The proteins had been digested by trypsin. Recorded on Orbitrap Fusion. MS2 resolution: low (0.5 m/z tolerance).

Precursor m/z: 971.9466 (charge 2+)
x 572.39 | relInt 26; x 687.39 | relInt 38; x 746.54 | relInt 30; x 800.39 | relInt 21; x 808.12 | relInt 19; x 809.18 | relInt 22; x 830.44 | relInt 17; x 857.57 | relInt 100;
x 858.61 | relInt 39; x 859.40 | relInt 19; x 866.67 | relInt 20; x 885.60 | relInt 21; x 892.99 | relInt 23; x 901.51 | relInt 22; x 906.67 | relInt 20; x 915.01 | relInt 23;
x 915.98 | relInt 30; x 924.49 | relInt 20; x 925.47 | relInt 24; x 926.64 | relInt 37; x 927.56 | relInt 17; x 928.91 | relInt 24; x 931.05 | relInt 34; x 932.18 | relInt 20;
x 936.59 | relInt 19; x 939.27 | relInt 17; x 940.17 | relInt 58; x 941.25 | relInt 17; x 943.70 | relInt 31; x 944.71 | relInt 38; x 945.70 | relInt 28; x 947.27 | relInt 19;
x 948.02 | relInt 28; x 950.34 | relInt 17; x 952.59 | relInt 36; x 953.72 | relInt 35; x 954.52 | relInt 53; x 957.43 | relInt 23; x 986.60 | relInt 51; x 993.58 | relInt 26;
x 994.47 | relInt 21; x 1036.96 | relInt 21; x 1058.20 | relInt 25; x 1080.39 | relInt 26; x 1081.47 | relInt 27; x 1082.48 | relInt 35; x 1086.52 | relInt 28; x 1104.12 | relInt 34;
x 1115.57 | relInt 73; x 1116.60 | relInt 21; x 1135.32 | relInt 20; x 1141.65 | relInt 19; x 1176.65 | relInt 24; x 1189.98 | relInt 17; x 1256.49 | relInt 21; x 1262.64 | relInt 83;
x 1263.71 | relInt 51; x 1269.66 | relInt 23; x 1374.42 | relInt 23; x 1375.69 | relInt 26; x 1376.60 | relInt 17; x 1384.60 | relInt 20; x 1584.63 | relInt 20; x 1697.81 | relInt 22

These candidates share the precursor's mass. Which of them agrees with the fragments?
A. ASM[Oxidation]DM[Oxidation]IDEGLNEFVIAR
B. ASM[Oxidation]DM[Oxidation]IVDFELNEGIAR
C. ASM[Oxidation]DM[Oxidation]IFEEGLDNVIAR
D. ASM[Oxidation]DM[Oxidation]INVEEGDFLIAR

C; ASM[Oxidation]DM[Oxidation]IFEEGLDNVIAR. In terms of matched b and y ions, the counts are 7 for A, 7 for B, 15 for C and 6 for D.

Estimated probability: 0.99
Marked peaks: y5 at 572.39, y6 at 687.39, y7 or a7 at 800.39, y8 at 857.57, y8 iso1 at 858.61, y15²⁺ at 892.99, y16²⁺ at 936.59, b8 at 957.43, y9 at 986.60, b9 at 1086.52, y10 at 1115.57, y10 iso1 at 1116.60, b11 at 1256.49, y11 at 1262.64, y11 iso1 at 1263.71, y12 at 1375.69, y12 iso1 at 1376.60, b14 at 1584.63, b15 at 1697.81